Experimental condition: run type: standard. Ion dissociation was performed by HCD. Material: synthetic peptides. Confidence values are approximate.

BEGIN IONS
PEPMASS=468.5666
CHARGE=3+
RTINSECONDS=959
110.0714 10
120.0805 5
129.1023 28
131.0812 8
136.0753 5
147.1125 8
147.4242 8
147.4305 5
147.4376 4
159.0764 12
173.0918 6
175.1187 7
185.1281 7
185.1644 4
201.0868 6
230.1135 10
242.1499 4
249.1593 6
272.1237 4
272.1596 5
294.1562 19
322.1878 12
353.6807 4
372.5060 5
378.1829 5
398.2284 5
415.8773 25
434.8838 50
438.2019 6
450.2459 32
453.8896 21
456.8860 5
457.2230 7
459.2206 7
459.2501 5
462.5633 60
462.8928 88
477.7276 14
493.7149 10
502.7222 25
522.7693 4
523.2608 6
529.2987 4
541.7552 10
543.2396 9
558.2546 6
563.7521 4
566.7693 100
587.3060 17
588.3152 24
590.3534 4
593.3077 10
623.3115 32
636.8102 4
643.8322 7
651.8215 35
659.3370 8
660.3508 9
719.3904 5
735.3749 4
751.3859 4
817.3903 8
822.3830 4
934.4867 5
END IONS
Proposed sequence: TGIKEC[Carbamidomethyl]QHQFR
Confidence in the match: firm, 99%
Molecular formula: C59H94N20O18S
Calculated mass: 1402.6776 Da
Error: +0.3 ppm
Intensity explained: 69%
Bonds covered: 9 of 10
Precursor neutral mass: 1402.678 Da
Order not shown by the fragments: C6-Q7
Explained peaks:
imm(H): 110.0714
imm(F): 120.0805
a2: 131.0812
b2: 159.0764
y1: 175.1187
b3: 272.1596
y4++: 294.1562
y2: 322.1878
y8+++: 378.1829
y9+++: 415.8773
y10+++: 434.8838
y6++: 438.2019
y3: 450.2459
prec-H2O+++: 462.5633
prec-NH3+++: 462.8928
b8++: 477.7276
y7-H2O++: 493.7149
y7++: 502.7222
b5: 529.2987
b9++: 541.7552
y8-NH3++: 558.2546
y8++: 566.7693
y4: 587.3060
y9++: 623.3115
y10++: 651.8215
b7: 817.3903